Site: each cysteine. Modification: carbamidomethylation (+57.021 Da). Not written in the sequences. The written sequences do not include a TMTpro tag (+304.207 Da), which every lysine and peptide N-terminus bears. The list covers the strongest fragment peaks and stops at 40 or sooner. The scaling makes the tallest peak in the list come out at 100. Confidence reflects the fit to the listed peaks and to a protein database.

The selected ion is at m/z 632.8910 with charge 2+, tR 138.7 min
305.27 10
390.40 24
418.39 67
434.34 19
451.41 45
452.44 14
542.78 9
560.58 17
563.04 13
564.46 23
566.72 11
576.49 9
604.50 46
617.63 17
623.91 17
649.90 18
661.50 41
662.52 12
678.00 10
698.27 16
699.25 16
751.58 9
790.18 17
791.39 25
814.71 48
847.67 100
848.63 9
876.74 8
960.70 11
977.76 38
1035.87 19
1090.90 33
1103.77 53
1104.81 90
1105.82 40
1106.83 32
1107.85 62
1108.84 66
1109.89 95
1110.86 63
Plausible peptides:
  IWPLYLR (prob. 99%)
PTMs: only the fixed ones; Molecular formula: C57[13C]7H98N12[15N]2O12; Monoisotopic mass: 1263.7664 Da; Error: +0.8 ppm; Intensity explained: 43%; Species: Homo sapiens; Residues whose order the peaks leave open: none
Ions assigned: 390.40 is a1+, 418.39 is b1+, 434.34 is y3-NH3+, 451.41 is y3+, 452.44 is y3+ iso1, 564.46 is y4+, 576.49 is a2+, 604.50 is b2+, 623.91 is precursor-H2O++, 661.50 is y5+, 662.52 is y5+ iso1, 814.71 is b4+, 847.67 is y6+, 848.63 is y6+ iso1, 977.76 is b5+, 1090.90 is b6+

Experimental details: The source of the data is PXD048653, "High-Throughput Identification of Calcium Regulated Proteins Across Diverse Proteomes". Sample: Homo sapiens. The sample: strain: HEK293T; material: cell lysate, soluble fraction after heating; treatment: thermal gradient 42-62 °C (PISA). The digest was prepared with trypsin. Precursors were fragmented using CID; instrument: Orbitrap Eclipse. Fragment m/z values are accurate only to about 0.5.